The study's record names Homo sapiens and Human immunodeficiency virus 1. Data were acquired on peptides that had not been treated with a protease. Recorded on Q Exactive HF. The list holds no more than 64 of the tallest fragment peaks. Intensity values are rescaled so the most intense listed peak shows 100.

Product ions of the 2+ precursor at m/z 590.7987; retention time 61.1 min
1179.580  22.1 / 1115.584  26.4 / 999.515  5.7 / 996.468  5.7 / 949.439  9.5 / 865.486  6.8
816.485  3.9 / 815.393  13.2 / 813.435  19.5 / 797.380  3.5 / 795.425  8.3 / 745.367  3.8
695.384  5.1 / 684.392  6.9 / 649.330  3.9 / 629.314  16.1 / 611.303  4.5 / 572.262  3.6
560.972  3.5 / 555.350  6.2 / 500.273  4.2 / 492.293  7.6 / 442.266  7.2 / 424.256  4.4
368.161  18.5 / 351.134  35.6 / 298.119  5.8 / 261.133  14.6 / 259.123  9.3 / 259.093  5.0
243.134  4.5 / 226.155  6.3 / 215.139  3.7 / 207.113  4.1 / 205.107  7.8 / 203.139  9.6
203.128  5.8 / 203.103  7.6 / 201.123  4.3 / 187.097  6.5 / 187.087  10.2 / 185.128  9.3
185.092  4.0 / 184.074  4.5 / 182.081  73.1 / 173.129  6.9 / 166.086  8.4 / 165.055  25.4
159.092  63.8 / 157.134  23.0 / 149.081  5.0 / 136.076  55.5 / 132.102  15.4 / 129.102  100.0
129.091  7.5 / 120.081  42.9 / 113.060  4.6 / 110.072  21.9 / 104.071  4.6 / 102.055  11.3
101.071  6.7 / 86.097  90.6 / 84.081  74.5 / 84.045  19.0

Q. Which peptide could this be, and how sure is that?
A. AIKELEEWY
Conf.: 99%
Alternatives: none close

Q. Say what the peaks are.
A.
- 182.081: y1
- 368.161: y2
- 996.468: y7
- 185.128: b2
- 442.266: b4
- 555.350: b5
- 684.392: b6
- 813.435: b7
- 999.515: b8
- 424.256: b4-H2O
- 795.425: b7-H2O
- 157.134: a2
- 500.273: int(KELE)
- 84.045: imm. E-H2O
- 84.081: imm. K-NH3
- 86.097: imm. L/I
- 102.055: imm. E
- 136.076: imm. Y
- 159.092: imm. W

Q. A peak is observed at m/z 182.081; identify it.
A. The signal at m/z 182.081 corresponds to y1, namely the last residue (Y), charge 1+.

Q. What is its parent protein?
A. Clathrin light chain A (CLTA, P09496, Homo sapiens), residues 139 to 147.

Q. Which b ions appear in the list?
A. b2, b4, b5, b6, b7 and b8.

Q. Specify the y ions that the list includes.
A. y1, y2 and y7.